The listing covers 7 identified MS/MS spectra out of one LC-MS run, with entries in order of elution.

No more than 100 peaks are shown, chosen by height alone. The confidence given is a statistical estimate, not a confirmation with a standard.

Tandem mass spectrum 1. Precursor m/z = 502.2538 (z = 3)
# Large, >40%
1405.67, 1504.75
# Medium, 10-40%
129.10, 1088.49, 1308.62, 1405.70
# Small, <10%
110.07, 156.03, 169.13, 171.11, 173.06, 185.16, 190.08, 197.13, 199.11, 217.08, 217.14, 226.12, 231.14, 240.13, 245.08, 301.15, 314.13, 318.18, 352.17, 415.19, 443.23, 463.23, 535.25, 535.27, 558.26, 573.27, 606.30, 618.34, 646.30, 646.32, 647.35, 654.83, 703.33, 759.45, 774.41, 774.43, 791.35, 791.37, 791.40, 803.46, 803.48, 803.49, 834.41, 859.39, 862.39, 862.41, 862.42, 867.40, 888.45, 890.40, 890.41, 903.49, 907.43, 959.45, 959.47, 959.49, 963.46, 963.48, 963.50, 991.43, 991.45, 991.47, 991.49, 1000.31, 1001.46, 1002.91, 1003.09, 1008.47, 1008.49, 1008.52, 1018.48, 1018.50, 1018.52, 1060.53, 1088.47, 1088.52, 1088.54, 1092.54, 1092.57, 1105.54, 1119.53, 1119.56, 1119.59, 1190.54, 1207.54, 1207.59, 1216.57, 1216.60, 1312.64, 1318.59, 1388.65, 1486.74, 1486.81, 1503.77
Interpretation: VPTDEARAFAEKNG
Est. probability: 0.99
Close rivals: none in contention
Assigned peaks:
169.13	a2
173.06	y2-17
190.08	y2
197.13	b2
301.15	y3-17
314.13	int(PTD)
318.18	y3
646.30	y12-17^2+
703.33	y13^2+
963.50	y9
1092.54	y10
1190.54	y11-17
1207.59	y11
1308.62	y12
1388.65	y13-17
1405.67	y13
1504.75	parent

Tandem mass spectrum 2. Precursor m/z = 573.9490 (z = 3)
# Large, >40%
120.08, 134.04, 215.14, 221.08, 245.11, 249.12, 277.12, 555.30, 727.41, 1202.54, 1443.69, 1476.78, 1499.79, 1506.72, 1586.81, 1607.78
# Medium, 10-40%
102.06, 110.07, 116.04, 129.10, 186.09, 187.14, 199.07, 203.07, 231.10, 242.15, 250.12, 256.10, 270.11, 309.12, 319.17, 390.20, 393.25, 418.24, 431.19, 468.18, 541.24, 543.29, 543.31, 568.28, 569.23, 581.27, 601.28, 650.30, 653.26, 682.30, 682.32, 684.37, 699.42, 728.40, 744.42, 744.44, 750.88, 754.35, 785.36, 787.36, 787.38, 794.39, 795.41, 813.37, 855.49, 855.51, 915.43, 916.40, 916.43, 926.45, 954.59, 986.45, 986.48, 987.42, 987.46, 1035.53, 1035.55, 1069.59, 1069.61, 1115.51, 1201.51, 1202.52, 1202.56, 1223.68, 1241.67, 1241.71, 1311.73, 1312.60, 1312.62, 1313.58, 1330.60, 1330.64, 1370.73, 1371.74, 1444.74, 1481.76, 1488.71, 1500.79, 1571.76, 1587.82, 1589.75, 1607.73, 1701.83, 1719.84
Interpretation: GSEIRLAKVDATEESD
Est. probability: 0.90
Close rivals: none in contention
Assigned peaks:
102.06	immonium E
116.04	y1-18
134.04	y1
203.07	y2-18
221.08	y2
256.10	b3-18
543.29	b5
568.28	parent-17^3+
699.42	a7
727.41	b7
855.51	b8
954.59	b9
1069.61	b10
1223.68	b12-18
1241.67	b12
1370.73	b13
1371.74	b13 isotope
1481.76	b14-18
1499.79	b14
1500.79	b14 isotope
1586.81	b15
1587.82	b15 isotope
1719.84	parent

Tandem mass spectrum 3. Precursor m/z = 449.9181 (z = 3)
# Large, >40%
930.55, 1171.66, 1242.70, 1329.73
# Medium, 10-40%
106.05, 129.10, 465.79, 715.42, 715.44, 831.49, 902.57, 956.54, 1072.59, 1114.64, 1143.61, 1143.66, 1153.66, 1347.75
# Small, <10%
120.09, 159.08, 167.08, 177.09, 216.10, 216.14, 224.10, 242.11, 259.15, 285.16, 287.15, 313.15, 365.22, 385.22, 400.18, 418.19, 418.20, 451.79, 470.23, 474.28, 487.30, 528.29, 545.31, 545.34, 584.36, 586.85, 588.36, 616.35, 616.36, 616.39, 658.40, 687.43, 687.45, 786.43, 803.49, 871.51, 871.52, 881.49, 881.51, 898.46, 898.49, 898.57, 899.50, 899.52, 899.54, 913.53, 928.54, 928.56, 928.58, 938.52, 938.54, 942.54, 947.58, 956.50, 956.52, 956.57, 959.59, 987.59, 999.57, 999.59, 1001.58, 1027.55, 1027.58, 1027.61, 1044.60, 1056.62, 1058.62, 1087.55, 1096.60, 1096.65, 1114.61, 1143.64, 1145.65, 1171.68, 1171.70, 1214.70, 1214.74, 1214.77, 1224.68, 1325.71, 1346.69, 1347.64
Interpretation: SKGLFRAAVPSGAS
Est. probability: 0.98
Close rivals: none in contention
Assigned peaks:
106.05	y1
159.08	y2-18
177.09	y2
216.10	y3-18
216.14	b2
224.10	int(PSG-18)
242.11	int(PSG)
313.15	int(PSGA)
400.18	y5-18
418.19	y5
465.79	b9^2+
831.49	b8
902.57	a9
913.53	b9-17
930.55	b9
1027.61	b10
1096.65	b11-18
1114.61	y12-18
1114.64	b11
1153.66	b12-18
1171.66	b12
1214.70	a13
1224.68	b13-18
1242.70	b13
1347.75	parent

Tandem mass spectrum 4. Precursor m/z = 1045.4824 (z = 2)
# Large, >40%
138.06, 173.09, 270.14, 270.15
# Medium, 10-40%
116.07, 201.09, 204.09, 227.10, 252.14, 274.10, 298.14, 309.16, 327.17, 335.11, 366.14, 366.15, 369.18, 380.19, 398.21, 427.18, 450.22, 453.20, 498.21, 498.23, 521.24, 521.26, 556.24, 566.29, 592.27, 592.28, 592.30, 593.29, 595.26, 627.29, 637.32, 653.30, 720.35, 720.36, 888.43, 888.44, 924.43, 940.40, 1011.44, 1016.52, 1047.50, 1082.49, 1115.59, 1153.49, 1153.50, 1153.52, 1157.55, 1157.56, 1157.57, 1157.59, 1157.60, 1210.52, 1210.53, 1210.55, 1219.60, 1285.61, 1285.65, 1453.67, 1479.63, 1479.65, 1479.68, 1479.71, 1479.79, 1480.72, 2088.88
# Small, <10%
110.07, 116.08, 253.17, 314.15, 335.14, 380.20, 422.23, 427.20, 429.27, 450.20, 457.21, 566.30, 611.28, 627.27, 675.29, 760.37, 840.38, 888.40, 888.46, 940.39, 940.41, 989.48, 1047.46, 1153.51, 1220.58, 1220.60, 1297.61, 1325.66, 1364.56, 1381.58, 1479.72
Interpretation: IENDEGFGAPAGSHAAPAQPGP
Est. probability: 0.90
Close rivals: none in contention
Assigned peaks:
110.07	immonium H
116.07	y1
173.09	y2
270.14	y3
398.21	y4
566.29	y6
637.32	y7
924.43	y20^2+
989.48	y11
1157.57	y13
1285.65	y15

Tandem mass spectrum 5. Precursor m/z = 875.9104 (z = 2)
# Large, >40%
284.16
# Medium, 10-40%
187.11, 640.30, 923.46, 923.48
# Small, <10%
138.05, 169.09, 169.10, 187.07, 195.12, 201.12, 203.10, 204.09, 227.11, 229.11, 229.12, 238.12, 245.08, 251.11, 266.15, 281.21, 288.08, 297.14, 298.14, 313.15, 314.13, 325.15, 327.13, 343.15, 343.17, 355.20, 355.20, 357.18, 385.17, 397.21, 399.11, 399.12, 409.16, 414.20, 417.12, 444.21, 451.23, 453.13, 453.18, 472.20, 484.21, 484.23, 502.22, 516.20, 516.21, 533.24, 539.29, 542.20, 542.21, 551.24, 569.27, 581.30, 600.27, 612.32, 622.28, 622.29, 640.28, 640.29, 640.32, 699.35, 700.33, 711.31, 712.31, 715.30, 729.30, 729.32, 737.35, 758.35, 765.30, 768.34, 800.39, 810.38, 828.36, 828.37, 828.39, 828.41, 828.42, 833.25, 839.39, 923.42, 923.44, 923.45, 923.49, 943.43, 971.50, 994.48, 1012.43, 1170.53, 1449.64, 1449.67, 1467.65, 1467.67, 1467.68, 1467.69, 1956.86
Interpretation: VEDGDIAGAPASSPEAPPA
Est. probability: 0.99
Close rivals: none in contention
Assigned peaks:
187.11	y2
201.12	a2
229.12	b2
245.08	int(ED)
284.16	y3
314.13	int(SPE)
343.17	int(PASS)
355.20	y4
357.18	int(GDIA)
385.17	int(SPEA)
516.20	b5
581.30	y6
700.33	b7
737.35	y8-18
810.38	b9-18
828.37	b9
923.45	y10
994.48	y11
1170.53	b13
1449.64	b16-18
1467.67	b16

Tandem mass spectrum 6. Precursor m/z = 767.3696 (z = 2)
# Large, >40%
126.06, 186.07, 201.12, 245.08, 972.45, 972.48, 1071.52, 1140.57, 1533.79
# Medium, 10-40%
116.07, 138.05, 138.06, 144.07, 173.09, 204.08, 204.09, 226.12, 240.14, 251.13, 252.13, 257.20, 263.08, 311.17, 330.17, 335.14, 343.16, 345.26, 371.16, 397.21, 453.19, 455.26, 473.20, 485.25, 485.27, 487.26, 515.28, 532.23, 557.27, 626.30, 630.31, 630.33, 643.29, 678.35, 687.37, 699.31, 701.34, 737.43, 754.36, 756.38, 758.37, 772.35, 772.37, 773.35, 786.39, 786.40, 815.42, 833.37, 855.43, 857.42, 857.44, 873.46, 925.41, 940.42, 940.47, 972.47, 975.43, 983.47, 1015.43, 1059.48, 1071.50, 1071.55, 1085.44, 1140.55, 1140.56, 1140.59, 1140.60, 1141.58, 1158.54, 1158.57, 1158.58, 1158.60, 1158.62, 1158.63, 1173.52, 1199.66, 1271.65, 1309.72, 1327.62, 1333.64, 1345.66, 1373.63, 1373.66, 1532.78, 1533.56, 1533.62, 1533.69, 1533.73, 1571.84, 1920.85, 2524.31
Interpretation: VTADKDGVADVSIED
Est. probability: 0.99
Close rivals: none in contention
Assigned peaks:
201.12	b2
245.08	y2-18
263.08	y2
515.28	b5
630.31	b6
758.37	parent-18^2+
786.40	b8
857.44	b9
972.47	b10
1071.52	b11
1140.56	b12-18
1158.57	b12
1271.65	b13
1333.64	y13
1533.73	parent

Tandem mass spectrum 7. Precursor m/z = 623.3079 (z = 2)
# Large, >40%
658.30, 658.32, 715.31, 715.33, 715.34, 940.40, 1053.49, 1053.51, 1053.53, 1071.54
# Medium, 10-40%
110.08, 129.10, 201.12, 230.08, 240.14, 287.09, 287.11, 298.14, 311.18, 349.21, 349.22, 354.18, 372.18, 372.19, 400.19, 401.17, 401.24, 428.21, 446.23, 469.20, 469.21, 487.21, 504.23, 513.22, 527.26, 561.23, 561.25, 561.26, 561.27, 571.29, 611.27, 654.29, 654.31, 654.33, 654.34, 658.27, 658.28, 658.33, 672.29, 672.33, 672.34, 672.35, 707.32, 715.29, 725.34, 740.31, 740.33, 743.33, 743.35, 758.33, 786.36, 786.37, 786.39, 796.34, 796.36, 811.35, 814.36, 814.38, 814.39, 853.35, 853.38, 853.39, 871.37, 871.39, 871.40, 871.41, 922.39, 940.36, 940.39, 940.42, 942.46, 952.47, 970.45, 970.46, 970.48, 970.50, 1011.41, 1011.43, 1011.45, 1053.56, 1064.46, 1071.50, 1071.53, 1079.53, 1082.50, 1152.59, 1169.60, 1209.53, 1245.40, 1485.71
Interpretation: DGGGLSGGAAAGVTVG
Est. probability: 0.90
Close rivals: none in contention
Assigned peaks:
230.08	b3
287.09	b4
372.19	a5
400.19	b5
469.20	b6-18
487.21	b6
654.29	b9-18
672.29	b9
715.33	a10
743.33	b10
786.37	a11
796.36	b11-18
814.38	b11
853.38	b12-18
871.39	b12
942.46	a13
970.46	b13
1053.49	b14-18
1071.50	b14

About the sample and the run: Species: Homo sapiens. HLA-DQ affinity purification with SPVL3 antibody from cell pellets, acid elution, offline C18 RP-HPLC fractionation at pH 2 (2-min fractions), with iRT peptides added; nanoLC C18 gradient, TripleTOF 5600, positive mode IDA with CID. Experimental condition: run type: fraction series; strain: IHW09090; material: HLA-homozygous B lymphoblastoid cells; medium: RPMI with 15% fetal bovine serum and sodium pyruvate; extract: HLA-DQ-bound peptides (SPVL3 antibody affinity eluate); fraction: RP-HPLC fraction 18. The workflow contained no protease digestion step. Spectra were acquired on TripleTOF 5600.